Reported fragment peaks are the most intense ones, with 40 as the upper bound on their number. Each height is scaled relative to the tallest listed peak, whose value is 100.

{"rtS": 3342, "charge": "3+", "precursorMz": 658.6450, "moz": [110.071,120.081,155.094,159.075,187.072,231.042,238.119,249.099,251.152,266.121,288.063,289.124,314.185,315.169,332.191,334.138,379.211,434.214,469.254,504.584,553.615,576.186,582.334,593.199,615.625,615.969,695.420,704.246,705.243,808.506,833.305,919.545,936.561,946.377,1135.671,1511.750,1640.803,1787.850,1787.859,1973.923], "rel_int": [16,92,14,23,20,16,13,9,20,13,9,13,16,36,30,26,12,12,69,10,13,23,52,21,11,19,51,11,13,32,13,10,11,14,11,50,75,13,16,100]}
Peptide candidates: {"DAFPC(+305.07)AQQLLIHQGK": 0.85, "another sequence or form": 0.15}
PTMs: glutathionylation on C5
Chemical formula: C84H132N24O27S2
Theoretical neutral mass: 1972.9135 Da
Error: -0.2 ppm
Explained intensity: 71%
Bond coverage: 9 of 14
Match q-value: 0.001
Stretches of unproven order: D1-A2, P4-C5, A6-Q7, Q13-K15
Annotation:
332.191 → y3
469.254 → y4
582.334 → y5
695.420 → y6
808.506 → y7
936.561 → y8
1135.671 → y10
1640.803 → y12
1787.859 → y13
187.072 → b2
334.138 → b3
314.185 → y3-H2O
315.169 → y3-NH3
919.545 → y8-NH3
159.075 → a2
1973.923 → precursor
251.152 → internal IH
379.211 → internal IHQ
946.377 → internal PC(+305.07)AQQL
110.071 → immonium H
120.081 → immonium F

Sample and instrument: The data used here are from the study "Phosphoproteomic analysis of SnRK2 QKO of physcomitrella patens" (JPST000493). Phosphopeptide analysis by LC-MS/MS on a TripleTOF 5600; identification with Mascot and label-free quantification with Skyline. Experimental condition: organism: Physcomitrella patens. Cleavage enzyme: trypsin. Which instrument? TripleTOF 5600.